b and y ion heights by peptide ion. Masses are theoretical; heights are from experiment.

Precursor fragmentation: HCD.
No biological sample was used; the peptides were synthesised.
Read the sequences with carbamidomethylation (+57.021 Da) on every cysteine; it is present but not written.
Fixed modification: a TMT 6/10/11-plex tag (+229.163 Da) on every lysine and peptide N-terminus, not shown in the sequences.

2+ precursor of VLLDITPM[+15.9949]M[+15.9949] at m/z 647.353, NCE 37
<pre>
	166.053,8 <y1+>
	313.089,16 <y2+>
	329.239,15 <b1+>
	410.141,55 <y3+>
	442.323,19 <b2+>
	511.189,2 <y4+>
	555.407,13 <b3+>
	670.434,100 <b4+>
	783.518,35 <b5+>
	884.565,26 <b6+>
</pre>

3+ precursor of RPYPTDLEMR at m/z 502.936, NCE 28
<pre>
	175.119,15 <y1+>
	193.639,5 <b1++>
	306.159,80 <y2+>
	323.697,6 <b3++>
	386.271,3 <b1+>
	422.748,2 <b5++>
	431.210,7 <y7++>
	435.202,3 <y3+>
	480.261,76 <b6++>
	536.803,14 <b7++>
	548.286,25 <y4+>
	601.324,100 <b8++>
	663.313,6 <y5+>
	666.845,8 <b9++>
	764.361,5 <y6+>
	861.413,8 <y7+>
	1121.530,1 <y9+>
</pre>

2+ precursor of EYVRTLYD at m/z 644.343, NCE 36
<pre>
	134.045,6 <y1+>
	297.108,69 <y2+>
	359.213,63 <b1+>
	389.226,68 <b4++>
	439.750,29 <b5++>
	496.292,60 <b6++>
	522.276,100 <b2+>
	577.824,62 <b7++>
	621.345,97 <b3+>
	667.341,22 <y5+>
	766.409,23 <y6+>
	929.473,68 <y7+>
</pre>